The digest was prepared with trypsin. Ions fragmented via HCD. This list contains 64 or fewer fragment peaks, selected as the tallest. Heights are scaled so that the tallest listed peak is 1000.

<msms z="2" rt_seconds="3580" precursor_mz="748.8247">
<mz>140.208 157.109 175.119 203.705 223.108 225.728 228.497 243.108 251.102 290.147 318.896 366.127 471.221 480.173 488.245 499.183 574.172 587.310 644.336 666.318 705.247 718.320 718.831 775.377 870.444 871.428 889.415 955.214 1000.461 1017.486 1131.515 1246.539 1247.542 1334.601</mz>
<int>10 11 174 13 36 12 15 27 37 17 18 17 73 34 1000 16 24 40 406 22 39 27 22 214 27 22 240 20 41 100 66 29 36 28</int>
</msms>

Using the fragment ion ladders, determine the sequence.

The precursor sits at m/z 748.8247 with charge 2+, so the neutral mass is 1495.635 Da.

The y ions, taken from the C-terminus, build up from water plus a proton (19.018):
y1 175.119: +156.101 = R
y2 290.147: +115.028 = D
y4 488.245: +198.098 = a gap, perhaps P + T
y5 587.310: +99.065 = V
y6 644.336: +57.026 = G
y7 775.377: +131.041 = M
y8 889.415: +114.038 = N
y9 1017.486: +128.071 = Q
y10 1131.515: +114.029 = N
y11 1246.539: +115.024 = D
Interval from the last y ion to the full peptide (MH+): 250.10 = a gap, perhaps S + Y

Starting from a proton (1.007), the b series reads from the N-terminus:
b2 251.102: +250.095 = a gap, perhaps S + Y
b3 366.127: +115.025 = D
b4 480.173: +114.046 = N

The steps fix (250.095 Da)DNQNMGV(198.098 Da)DR, where a mass stands for residues that they leave open.

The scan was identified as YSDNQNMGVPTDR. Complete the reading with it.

YS weighs 250.095, for the gap of 250.095.
PT weighs 198.100, for the gap of 198.098.
Peptide mass: 1495.636 Da (calculated).

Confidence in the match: 0.99
Marked peaks: y1+ at 175.119, y2+ at 290.147, y4+ at 488.245, y5+ at 587.310, y6+ at 644.336, y7+ at 775.377, y8+ at 889.415, y9+ at 1017.486, y10+ at 1131.515, y11+ at 1246.539, b2+ at 251.102, b3+ at 366.127, b4+ at 480.173, y1-H2O+ at 157.109, y4-NH3+ at 471.221, y9-NH3+ at 1000.461, b6-NH3+ at 705.247, a2+ at 223.108, NQ internal at 243.108, y11+ isotope at 1247.542